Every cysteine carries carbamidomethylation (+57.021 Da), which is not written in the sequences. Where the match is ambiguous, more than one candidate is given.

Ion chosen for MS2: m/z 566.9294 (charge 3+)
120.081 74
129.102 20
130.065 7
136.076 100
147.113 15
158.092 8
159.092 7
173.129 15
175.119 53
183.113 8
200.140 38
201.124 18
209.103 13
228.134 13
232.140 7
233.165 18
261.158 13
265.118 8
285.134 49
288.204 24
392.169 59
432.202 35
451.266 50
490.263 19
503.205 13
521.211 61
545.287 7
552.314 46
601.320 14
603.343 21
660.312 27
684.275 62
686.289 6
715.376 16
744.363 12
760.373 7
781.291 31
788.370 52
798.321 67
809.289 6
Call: FHFLDQLNYECGR
How sure: 99%
Could also be: none close
Monoisotopic mass: 1697.7620 Da
Matched intensity: 71%
Bonds covered: 11 of 12
Protein match: Signal transducer and activator of transcription 2 (STAT2, P52630)
Position in protein: 61-73
Taxon: Homo sapiens
Interpreted peaks: 120.081 -> imm. F | 136.076 -> imm. Y | 158.092 -> y1-NH3 | 175.119 -> y1 | 200.140 -> int. LN-CO | 228.134 -> int. LN | 232.140 -> y2 | 233.165 -> int. FL-CO | 261.158 -> int. FL | 285.134 -> b2 | 392.169 -> y3 | 432.202 -> b3 | 503.205 -> y4-H2O | 521.211 -> y4 | 545.287 -> b4 | 660.312 -> b5 | 684.275 -> y5 | 760.373 -> a6 | 781.291 -> y6-NH3 | 788.370 -> b6 | 798.321 -> y6

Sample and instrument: Organism: Homo sapiens. Sample conditions: material: peripheral blood mononuclear cell nuclear extract; treatment: none (nuclear proteome); extract: nuclear extract, FASP digest; method: label-free, SAX fractionation; fraction: SAX pH 4. Fragmentation type: HCD.